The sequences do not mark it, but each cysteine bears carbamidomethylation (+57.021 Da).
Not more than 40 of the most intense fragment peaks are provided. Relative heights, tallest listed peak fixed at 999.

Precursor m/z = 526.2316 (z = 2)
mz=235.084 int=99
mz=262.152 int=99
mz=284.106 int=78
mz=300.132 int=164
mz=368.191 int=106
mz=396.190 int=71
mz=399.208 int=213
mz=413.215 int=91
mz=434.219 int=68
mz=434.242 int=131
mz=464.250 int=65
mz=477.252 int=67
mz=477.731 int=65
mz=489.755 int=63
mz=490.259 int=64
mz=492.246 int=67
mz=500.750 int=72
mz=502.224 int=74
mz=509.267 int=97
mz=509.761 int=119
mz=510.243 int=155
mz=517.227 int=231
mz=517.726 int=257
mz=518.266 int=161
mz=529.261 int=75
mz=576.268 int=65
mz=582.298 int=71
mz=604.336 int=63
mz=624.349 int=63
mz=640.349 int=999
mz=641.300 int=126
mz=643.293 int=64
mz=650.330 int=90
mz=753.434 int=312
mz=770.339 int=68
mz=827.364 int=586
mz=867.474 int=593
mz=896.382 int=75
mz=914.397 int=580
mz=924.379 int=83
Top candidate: HSGEGFFDR, 99%
PTMs: none; Elemental formula: C46H62N14O15; Precursor error: -3.1 ppm; Explained intensity: 29%; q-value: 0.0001; Measured neutral mass: 1050.449 Da
Annotation:
mz,ion
641.30,y5
770.34,y6
827.36,y7
914.40,y8
896.38,y8-H2O
517.23,p-H2O^2
517.73,p-NH3^2

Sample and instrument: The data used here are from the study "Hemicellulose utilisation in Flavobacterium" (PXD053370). The sample is from Flavobacterium sp. F52. Sample details: strain: DSM2064 (UW101); material: whole cells; medium: minimal A medium with glucose. The digestion used trypsin. The instrument was Orbitrap Fusion.